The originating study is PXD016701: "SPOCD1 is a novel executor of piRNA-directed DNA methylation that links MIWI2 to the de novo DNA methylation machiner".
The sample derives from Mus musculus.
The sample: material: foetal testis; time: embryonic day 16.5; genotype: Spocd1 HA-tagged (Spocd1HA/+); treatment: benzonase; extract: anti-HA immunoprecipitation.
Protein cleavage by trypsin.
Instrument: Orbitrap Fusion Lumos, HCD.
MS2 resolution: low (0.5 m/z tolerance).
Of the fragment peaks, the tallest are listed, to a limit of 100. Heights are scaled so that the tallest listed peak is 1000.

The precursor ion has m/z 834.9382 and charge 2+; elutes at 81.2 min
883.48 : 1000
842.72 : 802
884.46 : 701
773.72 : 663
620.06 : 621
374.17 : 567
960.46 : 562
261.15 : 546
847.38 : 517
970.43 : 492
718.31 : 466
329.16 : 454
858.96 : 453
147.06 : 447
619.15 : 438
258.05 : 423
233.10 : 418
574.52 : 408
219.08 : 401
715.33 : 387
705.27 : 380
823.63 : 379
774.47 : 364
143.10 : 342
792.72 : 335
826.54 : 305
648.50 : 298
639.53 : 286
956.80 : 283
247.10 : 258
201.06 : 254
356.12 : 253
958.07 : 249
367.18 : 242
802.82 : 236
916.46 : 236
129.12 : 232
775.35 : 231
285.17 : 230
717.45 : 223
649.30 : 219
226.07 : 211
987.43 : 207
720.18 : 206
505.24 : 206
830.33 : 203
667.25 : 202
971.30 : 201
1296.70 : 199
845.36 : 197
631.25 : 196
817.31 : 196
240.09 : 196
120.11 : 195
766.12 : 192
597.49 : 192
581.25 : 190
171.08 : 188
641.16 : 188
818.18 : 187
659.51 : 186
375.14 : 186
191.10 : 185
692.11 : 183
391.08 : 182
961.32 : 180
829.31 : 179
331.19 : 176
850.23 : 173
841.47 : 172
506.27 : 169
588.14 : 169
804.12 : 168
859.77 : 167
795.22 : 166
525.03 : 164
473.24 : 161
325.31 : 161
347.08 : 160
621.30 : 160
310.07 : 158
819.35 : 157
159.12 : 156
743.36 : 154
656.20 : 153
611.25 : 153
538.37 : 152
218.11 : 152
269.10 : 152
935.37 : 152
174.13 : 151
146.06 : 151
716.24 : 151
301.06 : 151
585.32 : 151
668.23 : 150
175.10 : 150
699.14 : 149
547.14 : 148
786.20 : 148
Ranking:
- M(ox)LLGPGGGSPAPATSLAR, 99%
Mods: oxidation on M1
Chemical formula: C71H121N21O23S
Theoretical neutral mass: 1667.8665 Da
Matched intensity: 26%
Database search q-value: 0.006
Organism: Mus musculus
Precursor neutral mass: 1667.862 Da
Order taken from the database: M1-L2, P5-G6, P10-A11, P12-A13, T14-R18
Fragment annotation:
a1+ 120.11
a2+ 233.10
b2+ 261.15
b3-H2O+ 356.12
b3+ 374.17
b3+ iso1 375.14
y5+ 547.14
b6+ 585.32
y14++ 620.06
y15++ 648.50
b8+ 699.14
y16++ 705.27
y7+ 715.33
y7+ iso1 716.24
b9+ or y8+ 786.20
y9+ 883.48
y9+ iso1 884.46
y10+ 970.43
y10+ iso1 971.30